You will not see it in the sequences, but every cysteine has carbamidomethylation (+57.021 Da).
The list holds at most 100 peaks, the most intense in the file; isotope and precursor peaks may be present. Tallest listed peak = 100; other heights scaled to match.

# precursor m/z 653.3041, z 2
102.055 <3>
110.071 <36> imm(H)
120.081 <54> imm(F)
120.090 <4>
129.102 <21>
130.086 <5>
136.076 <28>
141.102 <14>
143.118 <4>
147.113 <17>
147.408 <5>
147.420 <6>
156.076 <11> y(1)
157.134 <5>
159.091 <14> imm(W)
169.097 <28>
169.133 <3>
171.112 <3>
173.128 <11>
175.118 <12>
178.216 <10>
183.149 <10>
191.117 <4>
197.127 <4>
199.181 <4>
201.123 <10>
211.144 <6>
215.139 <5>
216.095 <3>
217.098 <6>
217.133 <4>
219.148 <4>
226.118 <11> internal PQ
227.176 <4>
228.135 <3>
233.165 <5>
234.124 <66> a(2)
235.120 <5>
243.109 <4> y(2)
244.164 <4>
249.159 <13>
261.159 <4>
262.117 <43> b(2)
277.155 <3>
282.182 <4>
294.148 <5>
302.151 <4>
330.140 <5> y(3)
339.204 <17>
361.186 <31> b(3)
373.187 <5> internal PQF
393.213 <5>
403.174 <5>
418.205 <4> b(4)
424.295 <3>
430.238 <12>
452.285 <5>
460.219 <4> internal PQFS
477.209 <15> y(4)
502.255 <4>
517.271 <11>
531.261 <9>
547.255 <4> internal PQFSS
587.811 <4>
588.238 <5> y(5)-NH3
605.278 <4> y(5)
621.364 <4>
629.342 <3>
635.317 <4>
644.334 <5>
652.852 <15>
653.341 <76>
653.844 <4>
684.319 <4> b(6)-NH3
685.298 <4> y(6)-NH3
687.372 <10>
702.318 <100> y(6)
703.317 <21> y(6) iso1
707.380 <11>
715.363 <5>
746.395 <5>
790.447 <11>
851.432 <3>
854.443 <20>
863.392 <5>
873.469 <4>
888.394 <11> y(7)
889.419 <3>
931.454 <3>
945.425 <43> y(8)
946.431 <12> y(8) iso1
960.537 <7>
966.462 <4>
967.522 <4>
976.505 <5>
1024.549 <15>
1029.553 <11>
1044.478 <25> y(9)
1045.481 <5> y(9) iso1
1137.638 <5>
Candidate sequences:
#1 NFVGWPQFSSH (confidence 0.99)
Theoretical neutral mass: 1304.5938 Da
Mass error: -0.1 ppm
Cleavages seen: 9 of 10
Termini: one end was not made by the enzyme
Order not fixed by the main ion series: N1-F2

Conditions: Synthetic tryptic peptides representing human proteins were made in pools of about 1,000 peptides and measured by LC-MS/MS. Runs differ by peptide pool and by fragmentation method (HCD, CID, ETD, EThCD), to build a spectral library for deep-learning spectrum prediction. Experimental condition: run type: standard; material: synthetic tryptic peptide pool. The measurements used Orbitrap Fusion ETD as the mass spectrometer and HCD for fragmentation. Material: synthetic peptides.